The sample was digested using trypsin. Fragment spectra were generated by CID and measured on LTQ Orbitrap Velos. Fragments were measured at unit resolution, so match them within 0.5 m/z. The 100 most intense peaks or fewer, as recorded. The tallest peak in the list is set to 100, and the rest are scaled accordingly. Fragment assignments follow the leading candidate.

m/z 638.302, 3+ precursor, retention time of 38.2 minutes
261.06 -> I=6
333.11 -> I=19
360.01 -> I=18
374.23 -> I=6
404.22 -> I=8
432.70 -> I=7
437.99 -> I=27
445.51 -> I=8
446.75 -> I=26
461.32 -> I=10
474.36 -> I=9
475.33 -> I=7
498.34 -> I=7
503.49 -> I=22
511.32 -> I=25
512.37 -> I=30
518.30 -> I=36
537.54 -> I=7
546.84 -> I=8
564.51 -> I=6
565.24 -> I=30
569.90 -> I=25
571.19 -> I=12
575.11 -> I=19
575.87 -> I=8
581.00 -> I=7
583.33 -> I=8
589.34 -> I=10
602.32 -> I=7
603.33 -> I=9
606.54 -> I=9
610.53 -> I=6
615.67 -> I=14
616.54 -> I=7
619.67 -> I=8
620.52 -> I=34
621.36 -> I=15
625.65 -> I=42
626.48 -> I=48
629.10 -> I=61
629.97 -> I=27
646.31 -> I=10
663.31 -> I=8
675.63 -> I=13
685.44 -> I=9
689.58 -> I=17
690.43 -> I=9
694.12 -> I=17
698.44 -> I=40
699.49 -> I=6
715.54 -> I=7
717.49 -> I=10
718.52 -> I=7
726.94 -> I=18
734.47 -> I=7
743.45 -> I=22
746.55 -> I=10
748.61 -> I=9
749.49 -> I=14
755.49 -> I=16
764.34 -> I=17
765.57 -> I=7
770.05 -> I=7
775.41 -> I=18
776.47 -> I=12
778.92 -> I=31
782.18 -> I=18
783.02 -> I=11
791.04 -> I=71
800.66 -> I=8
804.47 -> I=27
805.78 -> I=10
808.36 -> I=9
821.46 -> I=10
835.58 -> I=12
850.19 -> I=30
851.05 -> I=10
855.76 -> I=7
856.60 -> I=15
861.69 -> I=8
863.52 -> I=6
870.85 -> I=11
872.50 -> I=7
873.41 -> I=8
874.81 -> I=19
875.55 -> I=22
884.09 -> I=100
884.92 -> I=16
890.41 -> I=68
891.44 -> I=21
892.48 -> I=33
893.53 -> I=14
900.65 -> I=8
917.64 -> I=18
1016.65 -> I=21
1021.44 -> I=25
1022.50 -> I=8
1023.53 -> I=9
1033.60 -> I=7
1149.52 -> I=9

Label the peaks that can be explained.
333.11 (y2), 404.22 (y3), 446.75 (b10 2+), 461.32 (y4), 511.32 (y9 2+), 512.37 (b11 2+), 518.30 (y5), 546.84 (y10 2+), 569.90 (b12 2+), 625.65 (y12 2+), 646.31 (y6), 663.31 (b7), 698.44 (b14 2+), 726.94 (b15 2+), 755.49 (b16 2+), 764.34 (b8), 775.41 (y7), 791.04 (b17 2+), 821.46 (b9), 872.50 (y8-H2O), 873.41 (y8-NH3), 884.09 (b18 2+), 890.41 (y8), 891.44 (y8 isotope), 892.48 (b10), 893.53 (b10 isotope), 1021.44 (y9), 1022.50 (y9 isotope), 1023.53 (b11), 1149.52 (y11)

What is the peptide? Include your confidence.
AGHVANLTGAMDEQGGAWK - firm